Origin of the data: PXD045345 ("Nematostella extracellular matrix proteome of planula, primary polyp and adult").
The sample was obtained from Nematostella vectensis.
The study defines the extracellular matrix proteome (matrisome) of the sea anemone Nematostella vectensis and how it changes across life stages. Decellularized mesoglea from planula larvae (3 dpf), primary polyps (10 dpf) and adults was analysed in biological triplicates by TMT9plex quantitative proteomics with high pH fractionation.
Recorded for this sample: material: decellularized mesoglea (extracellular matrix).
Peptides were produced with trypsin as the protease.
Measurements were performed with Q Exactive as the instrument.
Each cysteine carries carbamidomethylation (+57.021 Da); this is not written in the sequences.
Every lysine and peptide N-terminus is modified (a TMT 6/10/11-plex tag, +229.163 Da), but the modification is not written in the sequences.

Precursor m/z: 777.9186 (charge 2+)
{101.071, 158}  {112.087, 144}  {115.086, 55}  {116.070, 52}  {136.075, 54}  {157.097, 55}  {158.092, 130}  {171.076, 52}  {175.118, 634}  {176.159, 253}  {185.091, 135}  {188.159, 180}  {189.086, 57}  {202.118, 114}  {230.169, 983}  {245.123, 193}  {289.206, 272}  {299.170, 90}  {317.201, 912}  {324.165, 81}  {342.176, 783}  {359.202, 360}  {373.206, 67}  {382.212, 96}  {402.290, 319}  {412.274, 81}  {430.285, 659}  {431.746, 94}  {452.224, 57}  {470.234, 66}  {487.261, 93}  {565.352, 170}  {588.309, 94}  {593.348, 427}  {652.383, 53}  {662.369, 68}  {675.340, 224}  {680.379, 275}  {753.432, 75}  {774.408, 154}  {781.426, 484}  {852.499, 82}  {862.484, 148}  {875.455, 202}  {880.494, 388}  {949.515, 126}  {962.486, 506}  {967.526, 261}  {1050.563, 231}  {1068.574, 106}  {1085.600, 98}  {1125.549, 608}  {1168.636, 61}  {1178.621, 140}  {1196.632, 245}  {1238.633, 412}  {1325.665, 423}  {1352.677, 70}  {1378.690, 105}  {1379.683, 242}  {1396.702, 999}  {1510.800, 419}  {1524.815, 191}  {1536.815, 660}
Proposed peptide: SLYSTVSTQPSR
Assignment confidence: 99%
Alternative assignments: none
Theoretical neutral mass: 1553.8252 Da
Share of listed intensity explained: 73%
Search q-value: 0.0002
Source protein: Uncharacterized protein (NEMVEDRAFT_v1g207973, A7S7G4)
Location: 1128-1139
Stretches of unproven order: P10-S11
Identified fragments: 101.071 = immonium Q, 112.087 = immonium R-NH3, 136.075 = immonium Y, 157.097 = PS-CO internal, 158.092 = y1-NH3, 171.076 = ST-H2O internal, 175.118 = y1, 185.091 = PS internal, 189.086 = ST internal, 230.169 = tag ion, 245.123 = y2-NH3, 289.206 = a1, 317.201 = b1, 342.176 = y3-NH3, 359.202 = y3, 402.290 = a2, 412.274 = b2-H2O, 430.285 = b2, 470.234 = y4-NH3, 487.261 = y4, 565.352 = a3, 588.309 = y5, 593.348 = b3, 652.383 = a4, 662.369 = b4-H2O, 675.340 = y6, 680.379 = b4, 753.432 = a5, 774.408 = y7, 781.426 = b5, 852.499 = a6, 862.484 = b6-H2O, 875.455 = y8, 880.494 = b6, 949.515 = b7-H2O, 962.486 = y9, 967.526 = b7, 1050.563 = b8-H2O, 1068.574 = b8, 1125.549 = y10, 1168.636 = a9, 1178.621 = b9-H2O, 1196.632 = b9, 1238.633 = y11